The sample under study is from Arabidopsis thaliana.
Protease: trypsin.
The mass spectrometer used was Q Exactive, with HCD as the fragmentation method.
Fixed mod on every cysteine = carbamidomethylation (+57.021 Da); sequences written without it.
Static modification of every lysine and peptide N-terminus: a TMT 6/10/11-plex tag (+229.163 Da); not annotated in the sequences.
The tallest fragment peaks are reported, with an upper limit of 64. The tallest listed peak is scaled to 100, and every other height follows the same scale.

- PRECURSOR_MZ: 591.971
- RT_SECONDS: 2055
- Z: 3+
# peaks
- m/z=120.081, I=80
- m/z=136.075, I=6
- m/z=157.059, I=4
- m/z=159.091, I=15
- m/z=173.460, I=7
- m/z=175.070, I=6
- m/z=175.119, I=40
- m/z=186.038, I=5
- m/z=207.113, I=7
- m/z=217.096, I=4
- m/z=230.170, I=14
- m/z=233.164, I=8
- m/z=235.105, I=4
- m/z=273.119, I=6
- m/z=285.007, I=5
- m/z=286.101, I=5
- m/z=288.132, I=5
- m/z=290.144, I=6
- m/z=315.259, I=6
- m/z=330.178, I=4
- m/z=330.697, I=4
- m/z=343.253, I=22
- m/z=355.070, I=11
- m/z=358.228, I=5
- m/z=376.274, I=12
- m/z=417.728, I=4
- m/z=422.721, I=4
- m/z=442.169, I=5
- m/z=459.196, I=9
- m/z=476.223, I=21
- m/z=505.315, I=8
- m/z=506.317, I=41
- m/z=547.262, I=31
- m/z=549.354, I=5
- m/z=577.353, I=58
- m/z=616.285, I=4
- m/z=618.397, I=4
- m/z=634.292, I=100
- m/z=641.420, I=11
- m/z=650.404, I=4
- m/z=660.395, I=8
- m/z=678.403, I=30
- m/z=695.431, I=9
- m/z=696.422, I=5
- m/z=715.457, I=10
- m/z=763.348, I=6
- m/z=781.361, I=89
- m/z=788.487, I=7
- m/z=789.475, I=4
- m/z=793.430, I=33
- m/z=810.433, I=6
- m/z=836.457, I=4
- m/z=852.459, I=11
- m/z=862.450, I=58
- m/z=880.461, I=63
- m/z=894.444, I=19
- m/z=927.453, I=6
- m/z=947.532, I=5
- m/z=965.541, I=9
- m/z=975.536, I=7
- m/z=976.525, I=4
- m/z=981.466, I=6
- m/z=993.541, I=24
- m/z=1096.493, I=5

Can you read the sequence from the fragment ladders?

Precursor m/z = 591.971, charge = 3+, neutral mass = 1772.891 Da.

Take water plus a proton (19.018) as the start and read the y series from the C-terminus:
y1 175.119: +156.101 = R
y2 290.144: +115.025 = D
y3 476.223: +186.079 = W
y4 547.262: +71.039 = A
y5 634.292: +87.030 = S
y6 781.361: +147.069 = F
y7 894.444: +113.083 = L/I
y9 1096.493: +202.049 = possibly D + S
How far from the last y ion to MH+? 677.41 = an unread stretch

In the b series, reading runs from the N-terminus and begins at a proton (1.007):
b1 343.253: +342.246 = L/I with the terminal +229.16
b2 506.317: +163.064 = Y
b3 577.353: +71.036 = A
b4 678.403: +101.050 = T
b5 793.430: +115.027 = a gap consistent with D
b6 880.461: +87.031 = S
b7 993.541: +113.080 = L/I

So far the sequence reads LYAT[gap 115.027]SLFSAWDR, with masses in place of the unread parts. Mass does not tell L from I, so L stands for either.

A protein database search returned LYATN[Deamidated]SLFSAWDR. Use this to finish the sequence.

Gap 115.027 -> N[Deamidated] (115.027)
Peptide mass: 1772.894 Da (calculated).

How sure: 99%
Fragment ions: {"y1": 175.119, "y2": 290.144, "y3": 476.223, "y4": 547.262, "y5": 634.292, "y6": 781.361, "y7": 894.444, "y9": 1096.493, "b1": 343.253, "b2": 506.317, "b3": 577.353, "b4": 678.403, "b5": 793.430, "b6": 880.461, "b7": 993.541, "y2-NH3": 273.119, "y3-NH3": 459.196, "y5-H2O": 616.285, "y6-H2O": 763.348, "b4-H2O": 660.395, "b6-H2O": 862.450, "b7-H2O": 975.536, "b7-NH3": 976.525, "a1": 315.259, "a3": 549.354, "a4": 650.404, "a6": 852.459, "a7": 965.541, "internal YA-CO": 207.113, "internal YA": 235.105, "F immonium": 120.081, "Y immonium": 136.075, "W immonium": 159.091, "cleaved tag": 230.170}